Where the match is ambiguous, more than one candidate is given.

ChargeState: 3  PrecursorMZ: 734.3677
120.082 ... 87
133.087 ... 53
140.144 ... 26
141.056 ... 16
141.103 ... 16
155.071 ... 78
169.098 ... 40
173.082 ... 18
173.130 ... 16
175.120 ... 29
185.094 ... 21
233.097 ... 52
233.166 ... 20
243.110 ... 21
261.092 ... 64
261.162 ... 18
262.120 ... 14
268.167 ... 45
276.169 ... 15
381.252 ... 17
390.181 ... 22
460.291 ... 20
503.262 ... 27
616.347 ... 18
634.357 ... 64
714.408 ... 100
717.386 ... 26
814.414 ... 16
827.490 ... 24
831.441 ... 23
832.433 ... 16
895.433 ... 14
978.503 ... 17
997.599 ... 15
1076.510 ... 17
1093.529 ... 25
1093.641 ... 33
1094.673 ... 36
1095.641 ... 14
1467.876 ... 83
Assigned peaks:
| m/z | ion |
|---|---|
| 175.120 | y1+ +R |
| 276.169 | y2+ +T |
| 460.291 | y4+ +AL |
| 634.357 | y6+ +SS |
| 895.433 | y8+ +NM(ox) |
| 261.162 | b2+ +IF |
| 503.262 | b4+ +NQ |
| 616.347 | b5+ +L |
| 832.433 | b7+ +ES |
| 831.441 | y8-CH4SO+ |
| 978.503 | y9-CH4SO+ |
| 1093.529 | y10-CH4SO+ |
| 814.414 | b7-H2O+ |
| 233.166 | a2+ |
| 390.181 | FNQ internal |
| 120.082 | imm(F) |
Best hit: IFNQLESIVDFNM(ox)SSALTR [confident, 99%]
Chemical formula: C96H153N25O32S; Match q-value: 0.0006; Source protein: Zinc finger FYVE domain-containing protein 16 (ZFYVE16, Q7Z3T8); Protein's organism: Homo sapiens; Residues whose order the peaks leave open: I1-F2, N3-Q4, E6-S7, I8-F11, N12-M13, A16-L17

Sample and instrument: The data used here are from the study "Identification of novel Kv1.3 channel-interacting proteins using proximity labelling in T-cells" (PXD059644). The sample was sourced from Homo sapiens. Proximity-labelling proteomics to find proteins interacting with the Kv1.3 potassium channel in Jurkat T cells. TurboID was fused to the N or C terminus of Kv1.3, or to a C-terminal fusion lacking the PDZ-binding motif, and stably expressed. Biotinylated proteins (streptavidin pull-down) and whole-cell proteomes were compared with untransduced control cells (n=3 per group). Recorded for this sample: strain: Jurkat clone E6-1; material: cells; medium: RPMI-1640 with 10% FBS. The peptides result from digestion with trypsin. Instrument for these spectra: Q Exactive. Fragment m/z values are singly charged equivalents where a charge could be assigned, and as recorded otherwise.